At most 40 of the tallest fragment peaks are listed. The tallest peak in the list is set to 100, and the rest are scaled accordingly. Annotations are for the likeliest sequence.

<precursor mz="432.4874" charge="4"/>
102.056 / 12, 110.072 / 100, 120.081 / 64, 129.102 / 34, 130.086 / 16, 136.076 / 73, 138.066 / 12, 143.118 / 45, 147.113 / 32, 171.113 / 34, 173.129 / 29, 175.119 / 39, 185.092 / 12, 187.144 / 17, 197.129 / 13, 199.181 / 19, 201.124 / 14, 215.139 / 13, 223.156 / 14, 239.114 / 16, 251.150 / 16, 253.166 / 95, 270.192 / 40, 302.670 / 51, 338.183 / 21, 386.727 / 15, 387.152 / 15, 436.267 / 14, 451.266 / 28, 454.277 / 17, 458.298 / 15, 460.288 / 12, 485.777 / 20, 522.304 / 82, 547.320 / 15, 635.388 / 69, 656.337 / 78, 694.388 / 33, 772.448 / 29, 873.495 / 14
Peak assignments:
Imm-H 110.07
b2-NH3 253.17
y4 522.30
b6 656.34
Imm-Y 136.08
y5 635.39
b2 270.19
y1 175.12
y6 772.45
y3 451.27
y2 338.18
y8(2+) 485.78
b4 454.28
internal HL 251.15
internal TH 239.11
internal PSSD 387.15
y6(2+) 386.73
internal HL-CO 223.16
b4-H2O 436.27
y7 873.50
internal PS 185.09
Likeliest peptide: LRPSSDTPTHLALYR
Match confidence: confident, 99%
Formula: C76H123N23O23
Precursor error: +2.5 ppm
Matched intensity: 63%
Cleavages seen: 11 of 14
Neutral mass: 1725.920 Da
Stretches of unproven order: L1-R2, P3-S4, S5-D6

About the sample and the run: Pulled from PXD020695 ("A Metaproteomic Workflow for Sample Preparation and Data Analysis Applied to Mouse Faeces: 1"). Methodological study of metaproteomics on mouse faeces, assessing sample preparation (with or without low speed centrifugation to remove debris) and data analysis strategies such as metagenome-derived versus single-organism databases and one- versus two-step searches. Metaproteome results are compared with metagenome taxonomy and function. Experimental condition: organism: mouse gut metagenome; material: faeces. The digest was prepared with trypsin. Spectra were acquired by HCD fragmentation; the instrument was Q Exactive HF.